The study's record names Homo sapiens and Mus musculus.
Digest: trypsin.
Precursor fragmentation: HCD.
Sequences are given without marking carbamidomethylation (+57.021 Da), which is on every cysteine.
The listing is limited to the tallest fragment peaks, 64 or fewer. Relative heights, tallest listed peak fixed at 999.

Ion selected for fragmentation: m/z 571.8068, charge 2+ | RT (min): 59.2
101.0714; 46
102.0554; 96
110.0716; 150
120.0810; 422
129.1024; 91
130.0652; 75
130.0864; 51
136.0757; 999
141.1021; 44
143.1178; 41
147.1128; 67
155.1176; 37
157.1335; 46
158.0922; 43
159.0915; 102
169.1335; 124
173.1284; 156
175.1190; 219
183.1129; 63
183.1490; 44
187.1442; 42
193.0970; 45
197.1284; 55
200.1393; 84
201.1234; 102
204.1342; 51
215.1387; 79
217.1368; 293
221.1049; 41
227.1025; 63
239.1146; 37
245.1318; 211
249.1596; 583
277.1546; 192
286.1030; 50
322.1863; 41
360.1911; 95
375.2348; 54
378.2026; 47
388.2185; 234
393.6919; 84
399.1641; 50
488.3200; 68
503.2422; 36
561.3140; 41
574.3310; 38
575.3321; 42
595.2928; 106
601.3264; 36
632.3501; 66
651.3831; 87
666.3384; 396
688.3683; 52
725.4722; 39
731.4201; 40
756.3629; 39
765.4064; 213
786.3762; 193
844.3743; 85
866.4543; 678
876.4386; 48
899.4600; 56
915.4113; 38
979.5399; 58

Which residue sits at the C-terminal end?
Arginine (R)

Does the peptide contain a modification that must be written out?
No, nothing to report.

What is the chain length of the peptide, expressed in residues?
Number of residues: 9.

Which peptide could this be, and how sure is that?
YLTVACIFR, 99%

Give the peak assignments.
175.1190 (y1); 322.1863 (y2); 666.3384 (y5); 765.4064 (y6); 866.4543 (y7); 979.5399 (y8); 277.1546 (b2); 378.2026 (b3); 158.0922 (y1-NH3); 360.1911 (b3-H2O); 249.1596 (a2); 173.1284 (int. TV-CO); 183.1129 (int. TV-H2O); 187.1442 (int. LT-CO); 197.1284 (int. LT-H2O); 201.1234 (int. TV); 215.1387 (int. LT); 120.0810 (imm F); 136.0757 (imm Y)
Probable co-eluting peptide: IMLPWDPSGK (2+, m/z 572.30): 147.1128 (y1); 204.1342 (y2); 245.1318 (b2); 388.2185 (y4); 503.2422 (y5); 786.3762 (y7); 899.4600 (y8)